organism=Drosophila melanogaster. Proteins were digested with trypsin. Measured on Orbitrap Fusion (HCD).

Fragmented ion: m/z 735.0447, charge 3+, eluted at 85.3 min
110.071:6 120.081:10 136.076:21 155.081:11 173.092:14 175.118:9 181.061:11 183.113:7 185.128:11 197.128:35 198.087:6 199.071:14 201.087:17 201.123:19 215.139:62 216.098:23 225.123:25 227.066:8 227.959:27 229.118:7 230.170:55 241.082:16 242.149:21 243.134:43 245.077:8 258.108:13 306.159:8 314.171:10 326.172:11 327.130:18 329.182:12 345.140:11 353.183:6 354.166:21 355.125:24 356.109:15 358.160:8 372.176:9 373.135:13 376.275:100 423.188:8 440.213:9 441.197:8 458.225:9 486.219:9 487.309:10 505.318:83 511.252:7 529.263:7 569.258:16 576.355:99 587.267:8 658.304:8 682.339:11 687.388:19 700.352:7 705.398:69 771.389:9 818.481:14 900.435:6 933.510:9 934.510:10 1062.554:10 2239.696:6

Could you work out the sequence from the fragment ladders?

Converting the precursor at m/z 735.0447 (3+) to neutral mass gives 2202.112 Da.

y series | from C-terminus | start H2O + H+ (19.018):
y1 376.275: +357.257 = K(+229.16)
y2 505.318: +129.043 = E
y3 576.355: +71.037 = A
y4 705.398: +129.043 = E
y5 818.481: +113.083 = L/I
y6 933.510: +115.029 = D
y7 1062.554: +129.044 = E
Spacing between the final y ion and MH+: 1140.57 = residues left unassigned

b ions read from the N-terminal end; the starting point is a proton (1.007):
b2 243.134: +242.127 = a gap consistent with E + L/I
b3 372.176: +129.042 = E
b5 587.267: +215.091 = a gap consistent with N + T, or Q + S
b6 700.352: +113.085 = L/I
b7 771.389: +71.037 = A
b8 900.435: +129.046 = E

b 900.435 plus y 1062.554 differs from the neutral mass plus two protons by 241.14 = a gap consistent with L/I + Q

What the steps support is {242.127}E{215.091}LAE{241.14}EDLEAEK[TMT6plex]; they leave the rest open. Each L may be isoleucine.

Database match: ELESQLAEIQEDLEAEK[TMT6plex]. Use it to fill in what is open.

Gap 242.127 -> EL (242.127)
Gap 215.091 -> SQ (215.091)
Gap 241.14 -> IQ (241.143)
Peptide mass: 2202.111 Da (calculated).

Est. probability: 0.99
Fragment assignments:
ion	m/z
int. AE-28	173.092
int. LA	185.128
int. SQ-18	198.087
int. AE	201.087
int. DL-28	201.123
a2	215.139
int. SQ	216.098
b2-18	225.123
int. ED-18	227.066
int. DL	229.118
intact tag	230.170
int. QL	242.149
b2	243.134
int. ED	245.077
int. QE	258.108
int. LAE	314.171
int. ESQ-18	327.130
int. SQL	329.182
int. ESQ	345.140
b3-18	354.166
int. QED-18	355.125
int. EDL	358.160
b3	372.176
int. QED	373.135
y1	376.275
b4-18	441.197
int. LESQ	458.225
int. IQED	486.219
y2-18	487.309
y2	505.318
b5-18	569.258
y3	576.355
b5	587.267
b6-18	682.339
y4-18	687.388
b6	700.352
y4	705.398
b7	771.389
y5	818.481
b8	900.435
y6	933.510
y6 M+1	934.510
y7	1062.554